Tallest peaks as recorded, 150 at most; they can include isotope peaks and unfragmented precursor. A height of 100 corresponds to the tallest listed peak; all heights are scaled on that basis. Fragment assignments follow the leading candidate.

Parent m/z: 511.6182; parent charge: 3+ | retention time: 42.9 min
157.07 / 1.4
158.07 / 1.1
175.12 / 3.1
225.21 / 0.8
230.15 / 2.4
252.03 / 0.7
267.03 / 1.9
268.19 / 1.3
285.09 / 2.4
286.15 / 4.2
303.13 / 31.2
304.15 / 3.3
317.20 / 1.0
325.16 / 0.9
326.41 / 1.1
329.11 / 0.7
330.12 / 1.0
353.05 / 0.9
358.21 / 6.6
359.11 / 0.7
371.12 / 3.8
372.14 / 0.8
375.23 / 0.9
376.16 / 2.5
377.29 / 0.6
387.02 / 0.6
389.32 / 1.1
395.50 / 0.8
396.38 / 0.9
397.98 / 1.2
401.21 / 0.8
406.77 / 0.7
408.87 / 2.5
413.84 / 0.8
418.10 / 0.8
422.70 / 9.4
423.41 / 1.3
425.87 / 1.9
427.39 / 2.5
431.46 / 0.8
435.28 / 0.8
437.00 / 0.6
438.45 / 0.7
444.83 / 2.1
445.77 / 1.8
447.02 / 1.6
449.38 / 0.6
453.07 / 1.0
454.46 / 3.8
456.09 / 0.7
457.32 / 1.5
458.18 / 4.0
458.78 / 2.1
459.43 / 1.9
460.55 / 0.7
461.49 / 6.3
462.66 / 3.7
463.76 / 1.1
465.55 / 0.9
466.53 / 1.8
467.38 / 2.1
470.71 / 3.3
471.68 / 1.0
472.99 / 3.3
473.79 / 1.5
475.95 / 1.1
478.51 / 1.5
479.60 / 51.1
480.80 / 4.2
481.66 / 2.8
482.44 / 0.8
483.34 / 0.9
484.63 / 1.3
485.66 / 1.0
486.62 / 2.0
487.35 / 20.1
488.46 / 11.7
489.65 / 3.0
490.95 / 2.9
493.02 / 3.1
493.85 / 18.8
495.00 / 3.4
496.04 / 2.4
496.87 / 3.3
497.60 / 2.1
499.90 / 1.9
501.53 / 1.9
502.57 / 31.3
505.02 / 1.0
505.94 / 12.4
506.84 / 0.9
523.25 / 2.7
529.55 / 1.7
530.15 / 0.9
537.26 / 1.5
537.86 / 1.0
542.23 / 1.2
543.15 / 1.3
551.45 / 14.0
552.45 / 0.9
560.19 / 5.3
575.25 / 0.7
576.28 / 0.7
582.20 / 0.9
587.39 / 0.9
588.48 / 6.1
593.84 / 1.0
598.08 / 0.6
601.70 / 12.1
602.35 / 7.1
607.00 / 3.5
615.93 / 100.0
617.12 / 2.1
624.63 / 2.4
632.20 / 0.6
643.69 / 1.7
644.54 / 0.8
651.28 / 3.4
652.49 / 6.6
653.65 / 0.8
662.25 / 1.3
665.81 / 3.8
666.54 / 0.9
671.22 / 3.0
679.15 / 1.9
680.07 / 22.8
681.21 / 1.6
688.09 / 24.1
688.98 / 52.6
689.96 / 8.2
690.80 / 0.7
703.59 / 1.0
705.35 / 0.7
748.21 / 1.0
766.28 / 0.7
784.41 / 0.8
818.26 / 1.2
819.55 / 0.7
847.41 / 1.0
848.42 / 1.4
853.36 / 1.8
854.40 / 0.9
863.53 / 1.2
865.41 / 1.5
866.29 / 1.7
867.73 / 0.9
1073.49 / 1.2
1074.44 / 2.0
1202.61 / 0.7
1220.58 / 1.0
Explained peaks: y1 175.12 | y2 303.13 | y4 560.19 | y5 688.98 | y7^2+ 588.48 | b1 358.21 | b3^2+ 422.70 | b4^2+ 487.35 | b5^2+ 551.45 | b6^2+ 615.93 | b7^2+ 680.07 | y2-H2O 285.09 | y2-NH3 286.15 | parent-H2O^3+ 505.94 | b1 iso1 359.11 | y5 iso1 689.96
Best match: (+229.16)-QK(+229.16)EEQEQR
Estimated probability: 99%
Mods: a TMT 6/10/11-plex tag on the N-terminus and a TMT 6/10/11-plex tag on K2 | Chemical formula: C58[13C]8H111N17[15N]2O22 | Calculated monoisotopic mass: 1531.8360 Da | Intensity explained: 45% | Protein match: eIF-2-alpha kinase GCN2 (Eif2ak4, D4A7V9) | Protein's organism: Rattus norvegicus | Order taken from the database: K2-E3

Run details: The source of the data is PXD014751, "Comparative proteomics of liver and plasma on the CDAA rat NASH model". Sampled organism(s): Rattus norvegicus. Conditions of this sample: strain: Han Wistar (RjHan:WI); time: 12 weeks on diet; diet: CDAA and CSAA animals mixed in one TMT plex. The proteins had been digested by trypsin. Acquisition: CID on Orbitrap Fusion Lumos. The fragment scans are low resolution (about ±0.5 m/z).